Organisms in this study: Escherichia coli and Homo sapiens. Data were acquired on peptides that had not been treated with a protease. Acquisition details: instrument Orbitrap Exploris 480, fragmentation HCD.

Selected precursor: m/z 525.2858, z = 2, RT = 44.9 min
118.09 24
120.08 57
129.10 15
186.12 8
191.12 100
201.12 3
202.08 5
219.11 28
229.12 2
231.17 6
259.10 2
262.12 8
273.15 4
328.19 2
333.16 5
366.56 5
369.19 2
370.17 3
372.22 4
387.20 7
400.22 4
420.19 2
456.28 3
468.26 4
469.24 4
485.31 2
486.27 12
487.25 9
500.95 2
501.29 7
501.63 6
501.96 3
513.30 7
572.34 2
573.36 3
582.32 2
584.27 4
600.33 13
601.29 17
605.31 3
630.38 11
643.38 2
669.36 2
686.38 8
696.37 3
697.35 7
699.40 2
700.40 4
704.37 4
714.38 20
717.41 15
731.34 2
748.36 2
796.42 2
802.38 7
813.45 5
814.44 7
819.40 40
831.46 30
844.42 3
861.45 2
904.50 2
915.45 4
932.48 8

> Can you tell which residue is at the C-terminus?
It is valine (V).

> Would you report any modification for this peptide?
Nope.

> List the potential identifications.
AFNSGKVDIV
Confidence in the match: firm

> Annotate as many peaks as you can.
| m/z | ion |
|---|---|
| 191.12 | a2 |
| 120.08 | imm(F) |
| 819.40 | b8 |
| 831.46 | y8 |
| 219.11 | b2 |
| 118.09 | y1 |
| 717.41 | y7 |
| 630.38 | y6 |
| 932.48 | b9 |
| 262.12 | internal FN |
| 186.12 | internal GK |
| 802.38 | b8-NH3 |
| 387.20 | internal NSGK |
| 814.44 | y8-NH3 |
| 231.17 | y2 |
| 202.08 | internal NS |
| 333.16 | b3 |
| 813.45 | y8-H2O |
| 372.22 | internal SGKV |
| 915.45 | b9-NH3 |
| 400.22 | internal GKVD |
| 273.15 | internal SGK |
| 704.37 | b7 |
| 201.12 | internal DI-CO |
| 605.31 | b6 |
| 456.28 | internal KVDI |
| 573.36 | y5 |
| 699.40 | y7-H2O |
| 420.19 | b4 |
| 328.19 | y3-H2O |
| 229.12 | internal DI |
| 259.10 | internal NSG |

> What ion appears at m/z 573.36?
m/z 573.36 is due to y5, that is, the last 5 residues (KVDIV), charge 1+.

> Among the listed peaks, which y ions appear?
y1, y2, y5, y6, y7 and y8.

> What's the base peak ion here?
m/z 191.12 is a2: the first 2 residues (AF), charge 1+, minus CO.

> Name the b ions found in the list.
b2, b3, b4, b6, b7, b8 and b9.